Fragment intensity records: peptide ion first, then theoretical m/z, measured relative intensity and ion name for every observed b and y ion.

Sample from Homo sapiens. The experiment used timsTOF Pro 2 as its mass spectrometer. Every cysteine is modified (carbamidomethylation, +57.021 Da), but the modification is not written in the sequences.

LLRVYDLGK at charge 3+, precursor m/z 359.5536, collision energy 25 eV
[204.134,41] (y2)
[317.218,100] (y3)
[383.277,38] (b3)
[432.245,43] (y4)
[482.285,34] (y8^2+)
[482.345,31] (b4)
[595.309,29] (y5)
[694.377,4] (y6)
[760.435,35] (b6)

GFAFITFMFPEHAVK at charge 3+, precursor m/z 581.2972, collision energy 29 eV
[276.134,51] (b3)
[317.218,37] (y3)
[340.690,62] (y6^2+)
[423.203,60] (b4)
[454.277,57] (y4)
[553.279,62] (y9^2+)
[583.320,43] (y5)
[603.802,68] (y10^2+)
[660.344,75] (y11^2+)
[680.373,100] (y6)
[733.879,67] (y12^2+)
[769.397,64] (y13^2+)
[784.403,37] (b7)
[827.441,48] (y7)
[915.443,35] (b8)
[958.482,47] (y8)
[1062.512,34] (b9)
[1105.550,35] (y9)
[1206.598,30] (y10)
[1319.682,45] (y11)

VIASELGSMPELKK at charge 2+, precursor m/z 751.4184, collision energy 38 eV
[213.160,75] (b2)
[275.208,54] (y2)
[284.197,83] (b3)
[371.229,41] (b4)
[388.292,75] (y3)
[500.271,54] (b5)
[517.334,51] (y4)
[613.356,34] (b6)
[614.387,84] (y5)
[670.377,60] (b7)
[745.428,26] (y6)
[757.409,64] (b8)
[832.460,39] (y7)
[888.450,50] (b9)
[889.481,100] (y8)
[985.502,22] (b10)
[1002.565,83] (y9)
[1131.608,12] (y10)
[1218.640,35] (y11)
[1227.629,17] (b12)
[1289.677,54] (y12)

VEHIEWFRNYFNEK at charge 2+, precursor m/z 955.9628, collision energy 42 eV
[366.177,100] (b3)
[390.198,67] (y3)
[479.261,33] (b4)
[537.267,91] (y4)
[608.304,64] (b5)
[700.330,11] (y5)
[794.383,74] (b6)
[941.452,50] (b7)
[1117.542,42] (y8)
[1211.596,42] (b9)
[1303.622,9] (y9)
[1545.749,20] (y11)

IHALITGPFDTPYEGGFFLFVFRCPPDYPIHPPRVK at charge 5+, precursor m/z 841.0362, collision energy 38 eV
[322.187,61] (b3)
[367.227,78] (y6^2+)
[402.242,71] (b8^2+)
[435.271,43] (b4)
[472.295,100] (y8^2+)
[499.335,48] (y4)
[548.355,93] (b5)
[553.827,71] (y9^2+)
[583.814,54] (b11^2+)
[596.388,42] (y5)
[632.340,40] (b12^2+)
[649.403,97] (b6)
[706.425,43] (b7)
[708.393,65] (y12^2+)
[713.872,72] (b13^2+)
[733.447,47] (y6)
[778.393,48] (b14^2+)
[788.409,52] (y13^2+)
[803.477,14] (b8)
[835.415,61] (b16^2+)
[846.531,46] (y7)
[943.584,28] (y8)
[950.546,52] (b9)
[1039.025,84] (b19^2+)
[1065.573,35] (b10)
[1112.559,25] (b20^2+)
[1119.604,53] (y18^2+)
[1166.620,38] (b11)
[1193.138,55] (y19^2+)
[1313.678,31] (b23^2+)
[1318.727,21] (y11)
[1323.694,38] (y22^2+)
[1388.215,37] (y23^2+)
[1469.747,35] (y24^2+)

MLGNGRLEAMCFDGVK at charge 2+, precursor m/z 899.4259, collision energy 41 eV
[303.203,100] (y3)
[565.298,60] (y5)
[871.445,50] (b8)
[927.406,59] (y8)
[1073.523,40] (b10)
[1169.533,66] (y10)
[1380.622,32] (b12)
[1495.649,17] (b13)

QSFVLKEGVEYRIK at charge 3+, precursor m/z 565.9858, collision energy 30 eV
[354.706,100] (y5^2+)
[404.240,72] (y6^2+)
[416.298,56] (y3)
[497.272,86] (y8^2+)
[561.319,98] (y9^2+)
[579.361,57] (y4)
[617.861,91] (y10^2+)
[708.404,94] (y5)
[740.930,100] (y12^2+)
[775.422,28] (b13^2+)
[784.446,48] (y13^2+)
[864.494,91] (y7)
[993.536,47] (y8)

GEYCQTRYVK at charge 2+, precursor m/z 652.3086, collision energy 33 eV
[350.135,71] (b3)
[409.245,82] (y3)
[565.346,58] (y4)
[666.393,58] (y5)
[794.452,56] (y6)
[895.373,100] (b7)
[954.483,44] (y7)
[1058.436,57] (b8)
[1117.546,15] (y8)
[1157.504,71] (b9)

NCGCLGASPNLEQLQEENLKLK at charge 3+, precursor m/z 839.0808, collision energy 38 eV
[275.081,86] (b2)
[332.102,55] (b3)
[492.133,53] (b4)
[501.285,69] (y8^2+)
[557.827,42] (y9^2+)
[605.217,64] (b5)
[615.419,71] (y5)
[662.238,37] (b6)
[686.378,82] (y11^2+)
[733.276,33] (b7)
[744.461,31] (y6)
[848.467,72] (y14^2+)
[873.504,87] (y7)
[891.983,47] (y15^2+)
[927.502,51] (y16^2+)
[956.013,59] (y17^2+)
[1001.563,33] (y8)
[1012.555,76] (y18^2+)
[1092.570,82] (y19^2+)
[1114.647,7] (y9)
[1121.081,100] (y20^2+)
[1144.487,41] (b11)
[1185.065,41] (b21^2+)
[1242.705,25] (y10)
[1273.530,6] (b12)

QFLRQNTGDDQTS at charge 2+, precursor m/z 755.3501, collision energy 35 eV
[389.218,63] (b3)
[450.183,71] (y4)
[545.319,100] (b4)
[622.232,65] (y6)
[673.378,58] (b5)
[723.279,63] (y7)
[888.469,67] (b7)
[945.490,41] (b8)
[1060.517,39] (b9)
[1175.544,19] (b10)
[1303.603,60] (b11)

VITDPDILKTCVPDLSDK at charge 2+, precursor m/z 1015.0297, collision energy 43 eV
[462.256,83] (y4)
[641.314,84] (b6)
[674.336,100] (y6)
[867.482,56] (b8)
[1096.625,39] (b10)
[1355.724,17] (b12)